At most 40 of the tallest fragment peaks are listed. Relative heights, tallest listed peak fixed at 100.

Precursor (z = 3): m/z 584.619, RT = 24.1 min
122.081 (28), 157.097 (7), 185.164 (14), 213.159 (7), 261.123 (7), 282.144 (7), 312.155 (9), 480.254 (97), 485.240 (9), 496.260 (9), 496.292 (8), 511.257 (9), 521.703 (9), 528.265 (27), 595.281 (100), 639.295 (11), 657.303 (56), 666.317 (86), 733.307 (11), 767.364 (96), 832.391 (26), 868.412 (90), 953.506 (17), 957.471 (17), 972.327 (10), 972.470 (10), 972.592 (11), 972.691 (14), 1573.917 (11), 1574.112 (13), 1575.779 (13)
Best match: GAPTTEVEVTTADGTFR (confidence 0.90)
Modifications: none; Monoisotopic mass: 1750.8374 Da; Intensity explained: 66%; From protein: phosphopyruvate hydratase (SS50377_18523, V6LEX0); Species: Spironucleus salmonicida; Neutral mass: 1750.835 Da
Labelled peaks: y4 = 480.254 | internal PTTEV = 528.265 | y5 = 595.281 | internal PTTEVE = 657.303 | y6 = 666.317 | y7 = 767.364 | y8 = 868.412

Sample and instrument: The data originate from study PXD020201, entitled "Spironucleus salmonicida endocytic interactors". Organism of origin: Spironucleus salmonicida. Conditions of this sample: extract: native anti-HA co-immunoprecipitation eluate. The digest was prepared with trypsin. Instrument of acquisition: Orbitrap Fusion Lumos.